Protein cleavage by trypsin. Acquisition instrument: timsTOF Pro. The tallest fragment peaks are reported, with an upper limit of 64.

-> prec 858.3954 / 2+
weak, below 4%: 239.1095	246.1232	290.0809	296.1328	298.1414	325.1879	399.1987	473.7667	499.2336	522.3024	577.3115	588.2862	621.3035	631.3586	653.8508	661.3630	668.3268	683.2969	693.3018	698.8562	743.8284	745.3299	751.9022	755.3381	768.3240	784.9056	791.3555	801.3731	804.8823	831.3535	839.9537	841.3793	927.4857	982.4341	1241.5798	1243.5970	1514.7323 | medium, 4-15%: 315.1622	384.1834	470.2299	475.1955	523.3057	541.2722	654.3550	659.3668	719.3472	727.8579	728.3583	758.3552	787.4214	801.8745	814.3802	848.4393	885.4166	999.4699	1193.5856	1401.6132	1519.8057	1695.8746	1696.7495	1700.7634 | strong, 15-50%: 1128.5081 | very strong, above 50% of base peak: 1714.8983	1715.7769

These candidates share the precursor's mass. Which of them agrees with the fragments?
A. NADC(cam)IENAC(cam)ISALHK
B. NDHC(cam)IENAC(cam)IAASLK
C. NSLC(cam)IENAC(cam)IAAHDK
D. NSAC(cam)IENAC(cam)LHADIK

NSLC(cam)IENAC(cam)IAAHDK, labeled C.

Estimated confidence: 0.99
Peak labels:
298.1414	b3-NH3
315.1622	b3
399.1987	y3
470.2299	y4
475.1955	b4
541.2722	y5
588.2862	b5
621.3035	y11 2+
654.3550	y6
801.3731	y14 2+
801.8745	y14 2+ iso1
814.3802	y7
831.3535	b7
885.4166	y8
982.4341	y9-NH3
999.4699	y9
1128.5081	y10
1241.5798	y11
1401.6132	y12
1514.7323	y13
1715.7769	p